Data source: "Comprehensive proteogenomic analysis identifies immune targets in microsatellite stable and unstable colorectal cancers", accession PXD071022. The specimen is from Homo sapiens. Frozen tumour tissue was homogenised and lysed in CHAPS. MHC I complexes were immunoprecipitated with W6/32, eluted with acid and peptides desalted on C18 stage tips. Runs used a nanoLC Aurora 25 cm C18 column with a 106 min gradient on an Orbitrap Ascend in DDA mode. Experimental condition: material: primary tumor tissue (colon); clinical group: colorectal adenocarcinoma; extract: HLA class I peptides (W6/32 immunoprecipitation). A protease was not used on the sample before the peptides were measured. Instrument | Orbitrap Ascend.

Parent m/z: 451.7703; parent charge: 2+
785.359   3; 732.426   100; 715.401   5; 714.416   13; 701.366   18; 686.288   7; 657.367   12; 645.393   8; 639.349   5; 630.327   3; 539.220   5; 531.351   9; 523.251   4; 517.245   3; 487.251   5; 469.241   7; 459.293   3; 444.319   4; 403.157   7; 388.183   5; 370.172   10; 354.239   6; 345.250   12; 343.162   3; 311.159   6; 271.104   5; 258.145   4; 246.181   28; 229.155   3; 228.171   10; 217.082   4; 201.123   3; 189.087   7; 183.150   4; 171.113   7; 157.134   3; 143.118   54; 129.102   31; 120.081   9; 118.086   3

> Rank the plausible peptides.
GLSNSVVKV [confident, 99%]

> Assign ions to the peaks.
118.086,y1
246.181,y2
345.250,y3
444.319,y4
531.351,y5
645.393,y6
732.426,y7
171.113,b2
258.145,b3
228.171,y2-H2O
229.155,y2-NH3
714.416,y7-H2O
715.401,y7-NH3
639.349,b7-H2O
143.118,a2
201.123,int(LS)
388.183,int(SNSV)